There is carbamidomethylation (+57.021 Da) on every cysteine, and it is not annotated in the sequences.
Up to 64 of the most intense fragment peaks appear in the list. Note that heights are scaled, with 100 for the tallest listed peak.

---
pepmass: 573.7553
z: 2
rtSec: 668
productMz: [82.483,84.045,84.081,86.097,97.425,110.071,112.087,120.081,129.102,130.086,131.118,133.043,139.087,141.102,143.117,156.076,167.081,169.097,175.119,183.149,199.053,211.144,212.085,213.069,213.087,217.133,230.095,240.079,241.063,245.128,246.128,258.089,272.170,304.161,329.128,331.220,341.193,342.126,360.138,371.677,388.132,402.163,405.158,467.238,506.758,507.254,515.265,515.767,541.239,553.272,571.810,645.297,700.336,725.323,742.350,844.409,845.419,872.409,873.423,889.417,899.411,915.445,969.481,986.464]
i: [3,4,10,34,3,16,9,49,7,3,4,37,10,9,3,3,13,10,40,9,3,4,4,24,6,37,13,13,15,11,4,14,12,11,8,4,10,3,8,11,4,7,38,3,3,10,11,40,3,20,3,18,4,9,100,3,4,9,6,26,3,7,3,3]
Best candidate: CPFPSRPDNG
Reliability: 98%
PTMs: only the fixed ones
Monoisotopic mass: 1145.4924 Da
Error: +3.2 ppm
Bonds covered: 5 of 9
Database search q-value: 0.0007
Source protein: Beta-2-glycoprotein 1 (APOH, P02749)
Specificity: one end was not made by the enzyme
Order not fixed by the main ion series: S5-R6, P7-G10
Labelled peaks: 112.087 (R-NH3 immonium), 120.081 (F immonium), 133.043 (a1), 213.087 (int. PD), 217.133 (int. PF-CO), 230.095 (a2), 240.079 (b2-H2O), 245.128 (int. PF), 258.089 (b2), 341.193 (int. PSR), 371.677 (y7++), 402.163 (y4), 405.158 (b3), 541.239 (y5-NH3), 553.272 (int. PSRPD), 645.297 (y6), 725.323 (y7-NH3), 742.350 (y7), 889.417 (y8), 986.464 (y9)

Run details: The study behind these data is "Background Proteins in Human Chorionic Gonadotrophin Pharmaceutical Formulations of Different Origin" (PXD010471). Origin (species): Homo sapiens. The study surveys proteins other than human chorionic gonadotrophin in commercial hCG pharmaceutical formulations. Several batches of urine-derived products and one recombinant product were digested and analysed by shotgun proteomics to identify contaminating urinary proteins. The proteins underwent trypsin digestion. The fragmentation method was HCD, and the measurements were made on Q Exactive.